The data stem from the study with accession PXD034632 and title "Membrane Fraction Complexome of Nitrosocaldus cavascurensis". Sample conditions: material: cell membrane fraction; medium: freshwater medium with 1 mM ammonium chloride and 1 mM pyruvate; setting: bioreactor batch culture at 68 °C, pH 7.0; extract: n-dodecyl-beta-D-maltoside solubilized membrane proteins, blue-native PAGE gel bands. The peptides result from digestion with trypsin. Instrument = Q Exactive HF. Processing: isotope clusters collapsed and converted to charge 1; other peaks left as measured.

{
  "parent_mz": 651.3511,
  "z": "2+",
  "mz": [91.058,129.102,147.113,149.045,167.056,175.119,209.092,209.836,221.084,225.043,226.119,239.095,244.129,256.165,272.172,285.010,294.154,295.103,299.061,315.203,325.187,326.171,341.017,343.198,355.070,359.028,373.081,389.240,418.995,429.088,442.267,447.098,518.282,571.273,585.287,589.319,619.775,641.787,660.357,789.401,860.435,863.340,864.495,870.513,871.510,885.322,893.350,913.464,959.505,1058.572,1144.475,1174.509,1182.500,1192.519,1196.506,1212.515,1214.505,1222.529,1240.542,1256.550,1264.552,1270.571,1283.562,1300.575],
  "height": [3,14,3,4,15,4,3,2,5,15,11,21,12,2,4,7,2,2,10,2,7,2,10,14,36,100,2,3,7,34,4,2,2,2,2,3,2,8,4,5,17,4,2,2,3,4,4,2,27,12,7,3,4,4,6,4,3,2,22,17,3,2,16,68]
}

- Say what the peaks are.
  [(147.11, "y1"), (389.24, "y3"), (518.28, "y4"), (589.32, "y5"), (660.36, "y6"), (789.40, "y7"), (860.44, "y8"), (959.51, "y9"), (1058.57, "y10"), (244.13, "b2"), (343.20, "b3"), (442.27, "b4"), (913.46, "b9"), (129.10, "y1-H2O"), (226.12, "b2-H2O"), (325.19, "b3-H2O"), (326.17, "b3-NH3"), (315.20, "a3")]

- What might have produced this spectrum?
  DKVVAEAAELEK (confidence 0.99)

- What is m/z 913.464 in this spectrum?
  For m/z 913.464, the assignment is b9: the first 9 residues (DKVVAEAAE), charge 1+.

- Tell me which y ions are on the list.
  y1, y3, y4, y5, y6, y7, y8, y9 and y10.

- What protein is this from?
  Phosphate/phosphite/phosphonate ABC transporter, periplasmic binding protein (NCAV_0018, A0A2K5ANJ4), residues 48 to 59.

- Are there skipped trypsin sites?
  The sequence shows 1: after K2.